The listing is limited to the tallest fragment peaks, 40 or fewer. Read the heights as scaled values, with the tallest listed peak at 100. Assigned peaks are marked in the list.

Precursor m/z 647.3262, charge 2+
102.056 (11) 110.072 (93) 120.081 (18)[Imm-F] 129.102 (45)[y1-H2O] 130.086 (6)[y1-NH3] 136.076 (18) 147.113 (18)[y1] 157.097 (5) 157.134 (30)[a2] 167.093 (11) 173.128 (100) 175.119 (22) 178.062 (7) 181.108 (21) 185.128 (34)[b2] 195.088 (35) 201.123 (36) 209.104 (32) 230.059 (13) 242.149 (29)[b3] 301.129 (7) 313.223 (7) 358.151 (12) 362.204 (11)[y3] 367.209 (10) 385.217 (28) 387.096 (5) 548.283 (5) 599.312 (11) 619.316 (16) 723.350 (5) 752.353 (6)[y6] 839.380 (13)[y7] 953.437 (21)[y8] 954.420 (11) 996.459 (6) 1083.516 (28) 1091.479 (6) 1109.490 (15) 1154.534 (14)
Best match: IAGVNSFQDTNK (0.99)
Chemical formula: C55H88N16O20; Share of listed intensity explained: 28%; Bond coverage: 7 of 11; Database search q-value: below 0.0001; Measured neutral mass: 1292.638 Da

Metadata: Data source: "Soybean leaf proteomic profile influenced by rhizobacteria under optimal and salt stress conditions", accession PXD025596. Taxonomy: Glycine max. Soybean seeds were inoculated with the rhizobacteria Rhizobium sp. SL42, Hydrogenophaga sp. SL48, or both, with or without Bradyrhizobium japonicum, and grown under optimal or 150 mM NaCl conditions. Leaf proteomes were compared between inoculated and control plants to study growth promotion and salt stress responses. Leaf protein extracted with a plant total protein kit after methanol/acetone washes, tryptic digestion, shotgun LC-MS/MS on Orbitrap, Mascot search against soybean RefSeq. Sample details: material: leaf; setting: growth chamber, vermiculite; time: 28 days after planting. The protease used was trypsin. Analysis was carried out on Q Exactive HF.